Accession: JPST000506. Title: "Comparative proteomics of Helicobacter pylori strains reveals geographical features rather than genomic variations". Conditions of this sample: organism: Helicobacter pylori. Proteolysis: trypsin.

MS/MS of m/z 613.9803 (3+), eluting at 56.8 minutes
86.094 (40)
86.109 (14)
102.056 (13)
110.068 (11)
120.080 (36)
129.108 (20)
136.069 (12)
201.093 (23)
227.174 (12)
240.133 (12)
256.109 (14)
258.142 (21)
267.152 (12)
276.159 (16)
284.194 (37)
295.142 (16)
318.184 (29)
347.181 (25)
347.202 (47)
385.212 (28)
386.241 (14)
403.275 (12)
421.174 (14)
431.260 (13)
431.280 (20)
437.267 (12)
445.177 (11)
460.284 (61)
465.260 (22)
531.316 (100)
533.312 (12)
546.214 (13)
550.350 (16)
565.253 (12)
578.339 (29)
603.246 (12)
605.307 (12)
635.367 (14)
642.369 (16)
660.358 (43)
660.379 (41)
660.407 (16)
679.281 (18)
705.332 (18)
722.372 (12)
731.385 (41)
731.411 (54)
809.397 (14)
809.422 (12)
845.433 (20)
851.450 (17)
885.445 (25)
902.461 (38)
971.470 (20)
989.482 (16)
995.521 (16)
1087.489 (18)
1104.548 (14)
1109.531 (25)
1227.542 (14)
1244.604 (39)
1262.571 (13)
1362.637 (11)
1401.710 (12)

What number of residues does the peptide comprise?
18 residues long.

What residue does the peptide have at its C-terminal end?
The residue is lysine (K).

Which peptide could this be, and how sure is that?
IGIFFGTDSGNAEAIAEK
Confidence: 99%
Other candidates: none

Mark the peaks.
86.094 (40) imm L/I
86.109 (14) ?
102.056 (13) imm E
110.068 (11) ?
120.080 (36) imm F
129.108 (20) ?
136.069 (12) ?
201.093 (23) ?
227.174 (12) ?
240.133 (12) ?
256.109 (14) ?
258.142 (21) y2-18
267.152 (12) ?
276.159 (16) y2
284.194 (37) b3
295.142 (16) ?
318.184 (29) internal-GIF
347.181 (25) ?
347.202 (47) ?
385.212 (28) internal-AEAI
386.241 (14) ?
403.275 (12) a4
421.174 (14) internal-FGTD
431.260 (13) b4
431.280 (20) ?
437.267 (12) ?
445.177 (11) ?
460.284 (61) y4
465.260 (22) ?
531.316 (100) y5
533.312 (12) ?
546.214 (13) ?
550.350 (16) ?
565.253 (12) ?
578.339 (29) b5
603.246 (12) ?
605.307 (12) ?
635.367 (14) b6
642.369 (16) ?
660.358 (43) y6
660.379 (41) ?
660.407 (16) ?
679.281 (18) ?
705.332 (18) y14^2+
722.372 (12) ?
731.385 (41) y7
731.411 (54) ?
809.397 (14) ?
809.422 (12) ?
845.433 (20) y8
851.450 (17) ?
885.445 (25) y9-17
902.461 (38) y9
971.470 (20) y10-18
989.482 (16) y10
995.521 (16) ?
1087.489 (18) y11-17
1104.548 (14) ?
1109.531 (25) b11
1227.542 (14) ?
1244.604 (39) ?
1262.571 (13) y13
1362.637 (11) b14-18
1401.710 (12) ?